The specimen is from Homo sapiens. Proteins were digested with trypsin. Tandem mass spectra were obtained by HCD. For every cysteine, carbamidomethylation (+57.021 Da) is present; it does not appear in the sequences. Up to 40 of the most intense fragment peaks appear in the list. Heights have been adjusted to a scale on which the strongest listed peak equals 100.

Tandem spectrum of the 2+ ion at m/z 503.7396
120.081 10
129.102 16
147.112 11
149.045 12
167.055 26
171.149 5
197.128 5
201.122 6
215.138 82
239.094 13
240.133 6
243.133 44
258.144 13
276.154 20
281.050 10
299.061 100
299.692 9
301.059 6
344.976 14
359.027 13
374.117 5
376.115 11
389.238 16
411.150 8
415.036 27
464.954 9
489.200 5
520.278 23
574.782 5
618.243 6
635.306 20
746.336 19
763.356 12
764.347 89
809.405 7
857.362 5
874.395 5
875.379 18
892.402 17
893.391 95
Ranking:
1) IEQ(deam)DMLEK, probability 99%
Mods: deamidation on Q3; Chemical formula: C42H71N9O17S; Precursor mass error: -4.2 ppm; Explained intensity: 60%; Taxon: Homo sapiens; Measured neutral mass: 1005.465 Da
Identified fragments:
m/z 129.102: y1-18
m/z 147.112: y1
m/z 215.138: a2
m/z 243.133: b2
m/z 258.144: y2-18
m/z 276.154: y2
m/z 374.117: internal EQ(deam)D
m/z 376.115: internal Q(deam)DM
m/z 389.238: y3
m/z 489.200: internal Q(deam)DML
m/z 520.278: y4
m/z 618.243: b5
m/z 635.306: y5
m/z 746.336: y6-18
m/z 764.347: y6
m/z 875.379: y7-18
m/z 893.391: y7